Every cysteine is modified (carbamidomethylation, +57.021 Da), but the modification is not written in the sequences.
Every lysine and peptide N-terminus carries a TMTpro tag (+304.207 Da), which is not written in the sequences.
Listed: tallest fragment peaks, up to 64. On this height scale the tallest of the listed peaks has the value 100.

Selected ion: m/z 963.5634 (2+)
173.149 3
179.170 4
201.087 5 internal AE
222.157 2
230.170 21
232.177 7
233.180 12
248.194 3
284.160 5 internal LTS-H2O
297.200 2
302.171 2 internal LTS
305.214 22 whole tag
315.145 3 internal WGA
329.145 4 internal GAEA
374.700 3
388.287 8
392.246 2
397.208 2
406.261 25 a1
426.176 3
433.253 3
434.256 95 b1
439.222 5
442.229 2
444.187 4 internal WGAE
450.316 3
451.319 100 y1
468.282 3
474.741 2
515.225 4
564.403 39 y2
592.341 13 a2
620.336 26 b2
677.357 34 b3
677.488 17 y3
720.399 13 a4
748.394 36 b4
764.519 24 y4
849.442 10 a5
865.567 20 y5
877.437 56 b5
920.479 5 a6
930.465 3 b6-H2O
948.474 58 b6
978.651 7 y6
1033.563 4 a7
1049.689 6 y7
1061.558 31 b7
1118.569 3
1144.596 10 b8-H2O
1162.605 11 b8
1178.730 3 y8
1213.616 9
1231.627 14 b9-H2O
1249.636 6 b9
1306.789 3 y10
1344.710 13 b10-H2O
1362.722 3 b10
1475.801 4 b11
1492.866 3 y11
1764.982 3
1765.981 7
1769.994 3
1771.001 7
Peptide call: EWGAEALTSLIK
Probability: 0.99
Mods: only the fixed ones | Calculated mass: 1925.1119 Da | Explained intensity: 85% | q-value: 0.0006 | Order not fixed by the main ion series: none

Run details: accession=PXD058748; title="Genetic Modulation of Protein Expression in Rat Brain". The biological material was derived from Rattus norvegicus. Sample details: material: whole brain. Digest: trypsin. Fragmentation by HCD; spectra measured on Orbitrap Fusion.